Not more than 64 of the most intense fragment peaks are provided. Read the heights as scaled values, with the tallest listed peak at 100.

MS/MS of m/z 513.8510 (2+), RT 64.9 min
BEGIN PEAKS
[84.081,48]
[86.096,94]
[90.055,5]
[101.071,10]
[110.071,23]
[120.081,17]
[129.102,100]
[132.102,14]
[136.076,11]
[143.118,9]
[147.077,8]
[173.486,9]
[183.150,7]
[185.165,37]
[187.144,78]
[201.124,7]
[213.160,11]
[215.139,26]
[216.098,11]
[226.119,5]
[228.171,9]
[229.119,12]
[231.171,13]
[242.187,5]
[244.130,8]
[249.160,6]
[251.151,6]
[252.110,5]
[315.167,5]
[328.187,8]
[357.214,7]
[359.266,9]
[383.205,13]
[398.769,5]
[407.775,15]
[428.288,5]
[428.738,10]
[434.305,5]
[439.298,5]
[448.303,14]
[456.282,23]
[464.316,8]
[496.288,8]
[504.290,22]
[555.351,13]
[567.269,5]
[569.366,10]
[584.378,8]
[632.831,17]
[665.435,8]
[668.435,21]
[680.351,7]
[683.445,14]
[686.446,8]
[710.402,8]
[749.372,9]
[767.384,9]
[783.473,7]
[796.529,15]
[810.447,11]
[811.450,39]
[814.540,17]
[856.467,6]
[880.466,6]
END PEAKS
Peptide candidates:
1. VLKDLVKVI: 0.99
Molecular formula: C49H91N11O12
Mass error: +2.5 ppm
Bond coverage: 8 of 8
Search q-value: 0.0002
Precursor neutral mass: 1025.687 Da
Order not shown by the fragments: none
Annotation: [(132.102, "y1"), (231.171, "y2"), (359.266, "y3"), (686.446, "y6"), (814.540, "y7"), (407.775, "y7 2+"), (464.316, "y8 2+"), (213.160, "b2"), (456.282, "b4"), (569.366, "b5"), (668.435, "b6"), (796.529, "b7"), (398.769, "b7 2+"), (448.303, "b8 2+"), (439.298, "b8-H2O 2+"), (185.165, "a2"), (428.288, "a4"), (328.187, "internal-DLV"), (357.214, "internal-LKD"), (84.081, "Imm-K-NH3"), (86.096, "Imm-L/I")]

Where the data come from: Species sampled: Homo sapiens. Sample details: run type: fraction series; strain: SK-N-MC expressing HLA-A*02:01; material: cells; health: Ewing sarcoma; treatment: interferon gamma; dose: 100 IU/mL; time: 24 h; extract: HLA class I peptides (bb7.2 immunoprecipitation); fraction: 4. Digestion enzyme: none used. The peptide ions were fragmented by HCD; the mass spectrometer was Orbitrap Fusion.